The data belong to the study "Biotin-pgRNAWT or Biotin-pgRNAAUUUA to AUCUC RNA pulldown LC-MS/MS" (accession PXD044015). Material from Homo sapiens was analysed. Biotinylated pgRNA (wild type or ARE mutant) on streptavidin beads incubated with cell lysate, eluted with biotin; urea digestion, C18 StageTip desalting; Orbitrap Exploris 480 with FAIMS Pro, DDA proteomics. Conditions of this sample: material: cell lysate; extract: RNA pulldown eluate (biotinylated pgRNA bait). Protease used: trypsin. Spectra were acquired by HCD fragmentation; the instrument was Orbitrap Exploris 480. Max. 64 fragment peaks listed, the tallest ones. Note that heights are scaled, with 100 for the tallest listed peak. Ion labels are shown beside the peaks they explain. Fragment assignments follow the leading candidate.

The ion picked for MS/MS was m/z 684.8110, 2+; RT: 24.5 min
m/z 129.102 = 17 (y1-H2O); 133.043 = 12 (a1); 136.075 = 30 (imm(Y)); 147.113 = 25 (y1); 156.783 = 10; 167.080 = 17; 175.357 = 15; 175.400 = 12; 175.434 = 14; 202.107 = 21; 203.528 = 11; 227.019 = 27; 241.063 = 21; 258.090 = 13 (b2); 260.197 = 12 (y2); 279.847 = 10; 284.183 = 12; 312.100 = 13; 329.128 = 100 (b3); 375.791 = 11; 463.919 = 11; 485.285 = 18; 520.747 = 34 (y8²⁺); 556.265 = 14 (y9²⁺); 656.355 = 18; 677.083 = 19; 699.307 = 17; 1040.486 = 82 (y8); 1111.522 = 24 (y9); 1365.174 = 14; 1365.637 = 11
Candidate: C(cam)PAPC(cam)QMTYIK (confidence 0.90)
Mass error: +2.8 ppm
Cleavages seen: 4 of 10
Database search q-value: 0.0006
From protein: Protein KPLCE (KPLCE, Q5T750)
Residues: 112-122
Order not shown by the fragments: C1-P2, P4-Y9